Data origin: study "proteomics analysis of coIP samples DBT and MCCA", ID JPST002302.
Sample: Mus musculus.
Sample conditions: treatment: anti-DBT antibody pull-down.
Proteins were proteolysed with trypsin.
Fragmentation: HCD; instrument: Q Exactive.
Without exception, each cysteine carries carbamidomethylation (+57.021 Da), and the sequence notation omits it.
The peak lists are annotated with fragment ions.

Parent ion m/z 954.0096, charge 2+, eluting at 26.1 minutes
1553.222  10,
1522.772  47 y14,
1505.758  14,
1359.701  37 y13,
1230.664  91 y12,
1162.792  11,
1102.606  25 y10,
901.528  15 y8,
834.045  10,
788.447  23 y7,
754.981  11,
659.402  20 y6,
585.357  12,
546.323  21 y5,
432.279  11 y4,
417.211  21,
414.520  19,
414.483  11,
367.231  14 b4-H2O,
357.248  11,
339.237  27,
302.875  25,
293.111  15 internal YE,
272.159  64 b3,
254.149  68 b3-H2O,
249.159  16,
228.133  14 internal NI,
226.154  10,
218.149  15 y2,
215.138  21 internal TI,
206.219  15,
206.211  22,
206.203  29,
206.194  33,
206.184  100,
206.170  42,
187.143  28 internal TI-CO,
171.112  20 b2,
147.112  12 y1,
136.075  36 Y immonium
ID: IGTIYEGASNIQ(deam)LNTIAK 0.99
Molecular formula: C84H139N21O29
Calculated monoisotopic mass: 1906.0048 Da
Precursor mass error: -0.1 ppm
Matched intensity: 57%
Measured neutral mass: 1906.005 Da